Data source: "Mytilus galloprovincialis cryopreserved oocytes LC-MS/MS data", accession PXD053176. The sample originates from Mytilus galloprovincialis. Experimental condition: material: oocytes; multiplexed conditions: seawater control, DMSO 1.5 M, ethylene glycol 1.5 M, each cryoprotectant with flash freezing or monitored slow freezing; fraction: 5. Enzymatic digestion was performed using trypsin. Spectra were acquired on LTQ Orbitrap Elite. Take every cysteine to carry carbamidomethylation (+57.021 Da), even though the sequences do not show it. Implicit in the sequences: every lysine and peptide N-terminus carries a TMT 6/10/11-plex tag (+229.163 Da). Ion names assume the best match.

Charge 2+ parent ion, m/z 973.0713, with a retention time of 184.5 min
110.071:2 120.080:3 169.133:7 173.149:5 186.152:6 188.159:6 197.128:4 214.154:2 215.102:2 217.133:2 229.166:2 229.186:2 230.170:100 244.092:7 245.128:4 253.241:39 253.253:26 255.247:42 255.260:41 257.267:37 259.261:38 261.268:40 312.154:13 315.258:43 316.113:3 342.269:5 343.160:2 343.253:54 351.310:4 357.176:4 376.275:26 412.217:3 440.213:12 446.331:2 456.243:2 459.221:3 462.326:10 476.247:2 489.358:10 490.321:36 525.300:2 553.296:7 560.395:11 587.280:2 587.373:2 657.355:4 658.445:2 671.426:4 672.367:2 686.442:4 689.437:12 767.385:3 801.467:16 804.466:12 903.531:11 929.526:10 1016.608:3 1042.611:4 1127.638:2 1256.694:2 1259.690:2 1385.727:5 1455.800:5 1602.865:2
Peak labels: 376.275 -> y1 +K; 489.358 -> y2 +L; 560.395 -> y3 +A; 689.437 -> y4 +E; 1602.865 -> y11; 343.253 -> b1 +L; 587.373 -> b3 +IM; 1256.694 -> b8; 1385.727 -> b9 +E; 671.426 -> y4-H2O; 315.258 -> a1; 230.170 -> tag ion
Candidates, best first:
* LIMRQQQEEALK	99%
Mods: only the fixed ones
Monoisotopic mass: 1944.1232 Da
Precursor mass error: +2.5 ppm
Share of listed intensity explained: 35%
Backbone bonds with an ion: 6 of 11
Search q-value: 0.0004